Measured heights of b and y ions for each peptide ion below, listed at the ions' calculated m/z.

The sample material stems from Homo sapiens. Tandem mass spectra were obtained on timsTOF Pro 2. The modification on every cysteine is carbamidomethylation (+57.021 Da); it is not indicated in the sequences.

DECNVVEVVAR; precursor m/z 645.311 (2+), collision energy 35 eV
246.16	26 y2
345.22	39 y3
405.11	34 b3
444.29	3 y4
519.15	14 b4
573.34	70 y5
618.22	32 b5
672.40	100 y6
771.47	75 y7
846.33	7 b7
885.52	26 y8
945.40	22 b8
1045.55	21 y9

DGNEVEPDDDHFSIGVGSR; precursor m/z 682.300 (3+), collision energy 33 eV
287.10	64 b3
319.17	28 y3
416.14	68 b4
418.24	22 y4
475.26	22 y5
515.21	14 b5
537.77	43 y10^2
588.35	6 y6
595.28	47 y11^2
612.23	70 b11^2
644.25	16 b6
652.80	39 y12^2
675.38	38 y7
701.32	100 y13^2
765.84	92 y14^2
815.38	53 y15^2
822.45	15 y8
856.33	24 b8
959.51	15 y9
1304.59	35 y12
1401.64	31 y13

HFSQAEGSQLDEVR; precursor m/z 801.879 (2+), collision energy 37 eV
285.13	95 b2
403.23	32 y3
500.23	100 b4
518.26	31 y4
571.26	35 b5
700.30	71 b6
759.40	82 y6
903.45	73 y8
972.42	66 b9
1032.50	55 y9
1200.53	40 b11
1231.59	94 y11
1318.62	73 y12
1428.64	73 b13
1465.69	56 y13

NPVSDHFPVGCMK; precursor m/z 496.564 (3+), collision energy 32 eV
495.21	33 y4
513.23	69 b5
594.27	71 y5
650.29	100 b6
691.33	67 y6

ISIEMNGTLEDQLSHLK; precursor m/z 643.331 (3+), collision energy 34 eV
260.20	26 y2
397.26	70 y3
443.25	43 b4
484.29	34 y4
485.25	66 y8^2
597.37	97 y5
620.83	49 y11^2
677.85	100 y12^2
725.43	30 y6
743.37	68 y13^2
807.89	46 y14^2
840.46	27 y7
846.40	26 b8
907.95	66 y16^2
969.50	90 y8
1082.58	94 y9
1183.63	75 y10
1240.65	78 y11
1354.70	39 y12
1485.74	12 y13

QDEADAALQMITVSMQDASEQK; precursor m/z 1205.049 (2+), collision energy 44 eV
444.17	100 b4
491.25	12 y4
630.24	58 b6
701.27	61 b7
942.42	50 b9
1023.44	54 y9
1073.46	28 b10
1122.51	12 y10
1186.54	30 b11
1223.56	14 y11
1467.68	24 y13

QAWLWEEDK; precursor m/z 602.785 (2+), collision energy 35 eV
200.10	83 b2
391.18	100 y3
520.22	28 y4
685.35	65 b5
706.30	16 y5
819.39	60 y6
1005.47	77 y7
1076.50	13 y8